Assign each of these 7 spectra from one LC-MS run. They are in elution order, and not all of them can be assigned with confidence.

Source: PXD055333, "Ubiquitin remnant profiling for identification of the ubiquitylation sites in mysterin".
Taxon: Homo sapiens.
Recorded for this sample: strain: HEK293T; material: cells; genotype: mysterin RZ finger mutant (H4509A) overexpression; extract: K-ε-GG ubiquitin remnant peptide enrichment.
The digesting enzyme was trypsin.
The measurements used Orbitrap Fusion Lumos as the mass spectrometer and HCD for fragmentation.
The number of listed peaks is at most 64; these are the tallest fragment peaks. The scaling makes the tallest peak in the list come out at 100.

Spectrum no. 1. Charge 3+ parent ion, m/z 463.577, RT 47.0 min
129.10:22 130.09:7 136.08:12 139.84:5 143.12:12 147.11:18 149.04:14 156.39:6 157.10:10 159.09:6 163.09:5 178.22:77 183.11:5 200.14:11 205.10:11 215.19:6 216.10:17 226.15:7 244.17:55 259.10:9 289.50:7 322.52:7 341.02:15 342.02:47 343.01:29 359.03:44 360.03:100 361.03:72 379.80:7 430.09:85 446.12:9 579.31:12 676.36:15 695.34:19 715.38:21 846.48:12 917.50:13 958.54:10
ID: TNSQPFK[GG]LDPK
ID confidence: probable
Alternative assignments: none
Modified residues: a diglycine remnant of ubiquitin on K7
Bonds covered: 4 of 10
Precursor neutral mass: 1387.709 Da
Peaks accounted for: 129.10 y1-H2O; 130.09 y1-NH3; 147.11 y1; 216.10 b2; 226.15 y2-H2O; 244.17 y2; 958.54 y7

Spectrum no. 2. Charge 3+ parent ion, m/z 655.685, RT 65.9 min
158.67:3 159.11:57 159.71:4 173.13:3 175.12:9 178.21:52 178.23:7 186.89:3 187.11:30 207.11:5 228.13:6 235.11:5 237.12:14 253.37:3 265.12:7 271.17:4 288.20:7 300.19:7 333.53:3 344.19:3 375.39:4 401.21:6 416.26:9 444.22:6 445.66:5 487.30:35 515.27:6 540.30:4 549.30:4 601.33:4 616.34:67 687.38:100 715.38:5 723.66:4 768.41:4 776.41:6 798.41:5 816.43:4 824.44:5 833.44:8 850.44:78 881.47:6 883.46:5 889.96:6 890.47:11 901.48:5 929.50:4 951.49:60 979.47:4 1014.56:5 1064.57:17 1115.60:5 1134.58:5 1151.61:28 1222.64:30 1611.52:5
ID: SVINSK[GG]ASLTYAEAQLR
ID confidence: confident
Alternative assignments: none
Modified residues: a diglycine remnant of ubiquitin on K6
Bonds covered: 14 of 16
Precursor neutral mass: 1964.033 Da
Peaks accounted for: 159.11 a2; 175.12 y1; 187.11 b2; 207.11 internal YA-CO; 228.13 internal IN; 235.11 internal YA; 237.12 internal TY-CO; 265.12 internal TY; 271.17 y2-NH3; 288.20 y2; 300.19 b3; 344.19 y6²⁺; 401.21 internal SK[GG]A; 416.26 y3; 444.22 internal NSK[GG]; 487.30 y4; 549.30 b10-H2O²⁺; 616.34 y5; 687.38 y6; 776.41 y13²⁺; 850.44 y7; 881.47 y15-NH3²⁺; 883.46 b8-H2O; 889.96 y15²⁺; 890.47 y15²⁺ isotope; 951.49 y8; 1014.56 b9; 1064.57 y9; 1115.60 b10; 1134.58 y10-NH3; 1151.61 y10; 1222.64 y11

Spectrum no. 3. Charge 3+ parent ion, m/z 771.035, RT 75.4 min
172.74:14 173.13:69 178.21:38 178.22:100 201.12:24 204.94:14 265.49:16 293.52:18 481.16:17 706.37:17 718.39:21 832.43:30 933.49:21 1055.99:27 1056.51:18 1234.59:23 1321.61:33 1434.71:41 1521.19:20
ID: SIMEDSTILSDWTNSNK[GG]QK
ID confidence: probable
Alternative assignments: none
Modified residues: a diglycine remnant of ubiquitin on K17
Bonds covered: 7 of 18
Precursor neutral mass: 2310.083 Da
Peaks accounted for: 173.13 a2; 201.12 b2; 718.39 y5; 832.43 y6; 933.49 y7; 1055.99 y17²⁺; 1234.59 y9; 1321.61 y10; 1434.71 y11

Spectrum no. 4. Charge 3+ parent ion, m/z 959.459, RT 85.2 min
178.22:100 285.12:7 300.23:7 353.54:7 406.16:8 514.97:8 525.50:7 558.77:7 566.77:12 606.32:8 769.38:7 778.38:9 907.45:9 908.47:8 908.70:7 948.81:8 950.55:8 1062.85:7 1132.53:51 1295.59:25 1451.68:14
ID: EEFYTK[GG]AESLIGVYPEQGDC[Carbamidomethyl]VISK
ID confidence: probable
Alternative assignments: none
Modified residues: a diglycine remnant of ubiquitin on K6 and carbamidomethylation on C20
Bonds covered: 6 of 23
Precursor neutral mass: 2875.355 Da
Peaks accounted for: 406.16 b3; 566.77 y10²⁺; 606.32 y5; 778.38 y7; 1132.53 y10; 1295.59 y11; 1451.68 y13

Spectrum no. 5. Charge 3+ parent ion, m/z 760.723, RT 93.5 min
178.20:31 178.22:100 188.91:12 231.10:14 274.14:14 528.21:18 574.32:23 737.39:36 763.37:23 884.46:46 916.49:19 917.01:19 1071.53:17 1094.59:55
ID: EGFDPAIVK[GG]DPLFYLDAQK
ID confidence: probable
Alternative assignments: none
Modified residues: a diglycine remnant of ubiquitin on K9
Bonds covered: 6 of 18
Precursor neutral mass: 2279.147 Da
Peaks accounted for: 528.21 b5-H2O; 574.32 y5; 737.39 y6; 884.46 y7; 916.49 y15²⁺; 1071.53 b9; 1094.59 y9

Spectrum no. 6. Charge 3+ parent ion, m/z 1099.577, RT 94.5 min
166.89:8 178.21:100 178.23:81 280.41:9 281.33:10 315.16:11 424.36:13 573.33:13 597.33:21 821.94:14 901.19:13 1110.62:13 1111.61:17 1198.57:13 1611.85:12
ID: AQFLIQEEFNK[GG]ETGQPLVGIETLPPDLR
ID confidence: possible
Alternative assignments: none
Precursor neutral mass: 3295.709 Da
Peaks accounted for: 573.33 b5; 597.33 y5; 1110.62 y10

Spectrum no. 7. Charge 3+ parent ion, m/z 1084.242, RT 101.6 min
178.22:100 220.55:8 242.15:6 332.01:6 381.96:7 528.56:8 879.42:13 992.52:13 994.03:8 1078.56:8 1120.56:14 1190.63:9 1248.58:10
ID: QLFK[GG]ELYIDPSKVDNLLQLGFTAQEAR
ID confidence: possible
Alternative assignments: QLFKELYIDPSK[GG]VDNLLQLGFTAQEAR (unlikely)
Too few site-determining ions to place the modification firmly.
Precursor neutral mass: 3249.704 Da
Peaks accounted for, taking the likeliest candidate: 242.15 b2; 879.42 y8; 992.52 y9; 994.03 y18²⁺; 1078.56 prec-NH3³⁺; 1120.56 y10